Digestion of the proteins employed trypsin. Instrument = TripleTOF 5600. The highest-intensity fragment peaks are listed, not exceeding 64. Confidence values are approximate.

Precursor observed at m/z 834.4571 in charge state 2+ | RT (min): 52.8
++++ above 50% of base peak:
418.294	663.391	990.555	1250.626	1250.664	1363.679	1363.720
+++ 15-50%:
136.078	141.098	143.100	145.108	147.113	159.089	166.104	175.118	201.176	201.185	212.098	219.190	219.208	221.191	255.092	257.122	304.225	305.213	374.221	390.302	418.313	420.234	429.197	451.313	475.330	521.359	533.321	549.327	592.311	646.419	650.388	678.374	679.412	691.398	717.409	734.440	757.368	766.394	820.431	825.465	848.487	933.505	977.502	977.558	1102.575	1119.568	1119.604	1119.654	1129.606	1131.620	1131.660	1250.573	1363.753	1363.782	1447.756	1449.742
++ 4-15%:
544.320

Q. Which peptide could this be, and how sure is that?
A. (itraq8)-LMEGLEVFAQAR
Probability: 99%
Competing matches: none

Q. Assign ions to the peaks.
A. 175.12 [y1] | 305.21 [whole tag] | 374.22 [y3] | 390.30 [a1] | 418.29 [b1] | 429.20 [internal EGLE] | 549.33 [b2] | 592.31 [y5] | 650.39 [a3] | 678.37 [b3] | 691.40 [y6] | 820.43 [y7] | 825.47 [p-H2O^2] | 848.49 [b5] | 933.51 [y8] | 990.56 [y9] | 1119.57 [y10] | 1250.63 [y11]

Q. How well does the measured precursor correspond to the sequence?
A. That is an error of -1.4 ppm, since the calculated m/z is 834.4582.

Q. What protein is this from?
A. N-alpha-acetyltransferase 80, NatH catalytic subunit (NAA80, A0ABI8AR82), residues 210 to 221.

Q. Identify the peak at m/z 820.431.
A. mz=820.431; ion=y7; description=the last 7 residues (EVFAQAR), charge 1+

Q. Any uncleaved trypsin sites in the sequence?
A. No, none.